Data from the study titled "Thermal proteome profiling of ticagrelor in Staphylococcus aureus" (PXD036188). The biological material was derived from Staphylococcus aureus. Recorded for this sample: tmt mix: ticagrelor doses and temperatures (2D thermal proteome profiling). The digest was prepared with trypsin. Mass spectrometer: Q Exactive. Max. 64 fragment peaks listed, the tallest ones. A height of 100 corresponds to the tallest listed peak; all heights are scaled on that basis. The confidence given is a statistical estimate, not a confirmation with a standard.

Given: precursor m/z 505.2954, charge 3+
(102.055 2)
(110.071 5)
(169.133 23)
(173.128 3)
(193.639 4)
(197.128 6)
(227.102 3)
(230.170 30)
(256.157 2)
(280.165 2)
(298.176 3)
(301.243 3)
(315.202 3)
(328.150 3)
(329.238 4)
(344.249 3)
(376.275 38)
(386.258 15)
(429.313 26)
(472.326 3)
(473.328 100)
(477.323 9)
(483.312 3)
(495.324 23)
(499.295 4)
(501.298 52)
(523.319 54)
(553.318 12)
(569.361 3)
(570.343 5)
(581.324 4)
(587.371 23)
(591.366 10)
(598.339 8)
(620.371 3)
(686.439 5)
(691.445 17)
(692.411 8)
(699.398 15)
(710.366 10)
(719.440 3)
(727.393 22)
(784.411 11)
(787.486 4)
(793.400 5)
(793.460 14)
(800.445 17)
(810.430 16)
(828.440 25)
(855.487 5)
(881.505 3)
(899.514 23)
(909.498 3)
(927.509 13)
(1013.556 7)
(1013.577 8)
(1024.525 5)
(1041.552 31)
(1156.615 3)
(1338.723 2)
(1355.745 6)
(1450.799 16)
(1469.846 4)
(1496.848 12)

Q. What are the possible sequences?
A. [TMT6plex]-RDPETVNPK[TMT6plex]
Assignment confidence: secure, 99%

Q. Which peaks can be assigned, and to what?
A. y2 at 473.328; b2 at 501.298; y1 at 376.275; b7 at 1041.552; intact tag at 230.170; b5 at 828.440; a6 at 899.514; y3 at 587.371; b4 at 727.393; a5 at 800.445; b5-H2O at 810.430; a4 at 699.398; b6 at 927.509; b4-NH3 at 710.366; y7 at 1013.577; a7 at 1013.556; y3-NH3 at 570.343; y4 at 686.439; b7-NH3 at 1024.525; y5 at 787.486; prec-H2O³⁺ at 499.295; b3-NH3 at 581.324; b1²⁺ at 193.639; internal PE at 227.102; b6-H2O at 909.498; y3-H2O at 569.361; internal PET at 328.150; imm. E at 102.055